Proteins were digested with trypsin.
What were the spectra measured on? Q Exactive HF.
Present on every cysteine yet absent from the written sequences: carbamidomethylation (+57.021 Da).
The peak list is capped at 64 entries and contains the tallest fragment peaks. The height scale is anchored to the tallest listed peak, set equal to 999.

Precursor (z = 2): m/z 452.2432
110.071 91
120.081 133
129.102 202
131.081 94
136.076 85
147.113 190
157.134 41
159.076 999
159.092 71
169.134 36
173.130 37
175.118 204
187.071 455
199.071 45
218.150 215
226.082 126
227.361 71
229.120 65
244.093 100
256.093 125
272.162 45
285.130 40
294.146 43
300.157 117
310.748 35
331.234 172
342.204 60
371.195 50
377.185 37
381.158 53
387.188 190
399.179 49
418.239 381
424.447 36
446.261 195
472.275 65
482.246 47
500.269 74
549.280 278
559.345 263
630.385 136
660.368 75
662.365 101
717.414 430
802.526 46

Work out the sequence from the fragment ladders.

Precursor m/z 452.2432, charge 2+, neutral mass 902.472 Da.

y series | from C-terminus | start H2O + H+ (19.018):
y1 147.113: +128.095 = K
y2 218.150: +71.037 = A
y3 331.234: +113.084 = L/I
y4 446.261: +115.027 = D
y5 559.345: +113.084 = L/I
y6 630.385: +71.040 = A
y7 717.414: +87.029 = S
From: last y ion; to: whole peptide (MH+); difference: 186.07 = a gap that could be W, or A + D, or E + G

Reading, N- to C-terminus: {186.07}SALDLAK (unresolved stretches are given as masses). L is written for L/I.

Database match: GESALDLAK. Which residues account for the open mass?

The gap of 186.07 is GE, calculated 186.064.
The peptide's calculated mass is 902.471 Da.

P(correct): 0.99
Interpreted peaks: 129.102 is y1-H2O, 147.113 is y1, 159.076 is a2, 187.071 is b2, 218.150 is y2, 229.120 is LD internal, 256.093 is b3-H2O, 272.162 is SAL internal, 300.157 is ALD internal, 331.234 is y3, 342.204 is LDL internal, 387.188 is SALD internal, 446.261 is y4, 559.345 is y5, 630.385 is y6, 717.414 is y7